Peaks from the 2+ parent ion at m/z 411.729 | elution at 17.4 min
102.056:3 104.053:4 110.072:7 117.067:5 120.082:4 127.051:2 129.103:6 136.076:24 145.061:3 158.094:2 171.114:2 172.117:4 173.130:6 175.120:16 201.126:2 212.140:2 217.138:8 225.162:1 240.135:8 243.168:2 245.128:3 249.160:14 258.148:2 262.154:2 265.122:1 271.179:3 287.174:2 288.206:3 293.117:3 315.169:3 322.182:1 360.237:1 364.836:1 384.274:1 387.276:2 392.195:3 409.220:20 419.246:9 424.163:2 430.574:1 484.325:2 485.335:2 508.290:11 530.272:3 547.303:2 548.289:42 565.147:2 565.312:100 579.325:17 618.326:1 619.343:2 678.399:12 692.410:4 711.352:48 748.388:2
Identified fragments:
* 175.12 = y1+ +R
* 262.15 = y2+ +S
* 409.22 = y3+ +F
* 508.29 = y4+ +V
* 565.31 = y5+ +G
* 678.40 = y6+ +I
* 145.06 = b2+ +GS
* 258.15 = b3+ +I
* 315.17 = b4+ +G
* 158.09 = y1-NH3+
* 245.13 = y2-NH3+
* 392.20 = y3-NH3+
* 547.30 = y5-H2O+
* 548.29 = y5-NH3+
* 127.05 = b2-H2O+
* 240.14 = b3-H2O+
* 117.07 = a2+
* 287.17 = a4+
* 171.11 = int(IG)
* 173.13 = int(SI-CO)
* 201.13 = int(SI)
* 120.08 = Imm-F
Putative peptide: GSIGVFSR, 0.99
Modified residues: none
Calculated mass: 821.4396 Da
Matched intensity: 57%
Bonds covered: 6 of 7
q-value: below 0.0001
Source protein: Succinate-CoA ligase (ADP-forming) (DEACI_2823, A0A8S0W4H0)
Protein positions: 153-160
Organism: Acididesulfobacillus acetoxydans
Order not shown by the fragments: G1-S2

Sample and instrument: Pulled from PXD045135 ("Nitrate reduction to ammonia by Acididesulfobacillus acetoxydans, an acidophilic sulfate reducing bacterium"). The material is from Acididesulfobacillus acetoxydans. Conditions of this sample: strain: DSM 29876; material: cells; medium: anoxic basal medium with glycerol and yeast extract; time: mid-exponential phase; treatment: nitrate as electron acceptor (20 mM nitrate). Protein cleavage by trypsin. MS2 spectra: HCD, acquired on Orbitrap Exploris 480.